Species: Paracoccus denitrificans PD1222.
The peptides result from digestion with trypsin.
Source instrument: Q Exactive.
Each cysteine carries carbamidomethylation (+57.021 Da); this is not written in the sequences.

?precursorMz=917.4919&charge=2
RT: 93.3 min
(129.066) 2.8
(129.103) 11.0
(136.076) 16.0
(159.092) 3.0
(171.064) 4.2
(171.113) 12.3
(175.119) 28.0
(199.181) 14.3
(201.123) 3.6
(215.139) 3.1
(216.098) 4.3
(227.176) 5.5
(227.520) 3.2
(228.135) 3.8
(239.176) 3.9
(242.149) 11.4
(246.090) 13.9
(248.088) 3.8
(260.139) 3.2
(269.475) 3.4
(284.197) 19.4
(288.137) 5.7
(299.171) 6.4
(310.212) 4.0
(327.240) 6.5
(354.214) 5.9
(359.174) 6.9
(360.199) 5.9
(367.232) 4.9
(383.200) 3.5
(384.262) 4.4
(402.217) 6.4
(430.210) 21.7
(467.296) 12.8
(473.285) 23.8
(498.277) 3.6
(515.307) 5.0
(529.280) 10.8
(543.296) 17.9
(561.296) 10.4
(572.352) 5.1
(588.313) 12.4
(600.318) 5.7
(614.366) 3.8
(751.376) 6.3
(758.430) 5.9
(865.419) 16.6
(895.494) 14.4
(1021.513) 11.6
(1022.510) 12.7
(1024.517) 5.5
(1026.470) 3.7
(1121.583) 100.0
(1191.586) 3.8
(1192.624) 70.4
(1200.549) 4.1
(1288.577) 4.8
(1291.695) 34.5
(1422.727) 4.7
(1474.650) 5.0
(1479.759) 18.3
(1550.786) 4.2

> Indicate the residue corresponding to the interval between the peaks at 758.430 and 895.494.
The peaks are 137.064 apart, matching histidine (H) with residue mass 137.059.

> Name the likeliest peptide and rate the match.
IGLAGMVAPEHWQGLVR
Estimated probability: 99%

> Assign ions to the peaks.
175.12 [y1]; 572.35 [y5]; 758.43 [y6]; 895.49 [y7]; 1121.58 [y9]; 561.30 [y9(2+)]; 1192.62 [y10]; 1291.70 [y11]; 1422.73 [y12]; 1479.76 [y13]; 1550.79 [y14]; 171.11 [b2]; 284.20 [b3]; 543.30 [b6]; 129.07 [internal AG]; 242.15 [internal GLA]; 288.14 [internal GMV]; 299.17 [internal QGL]; 359.17 [internal AGMV]; 159.09 [Imm-W]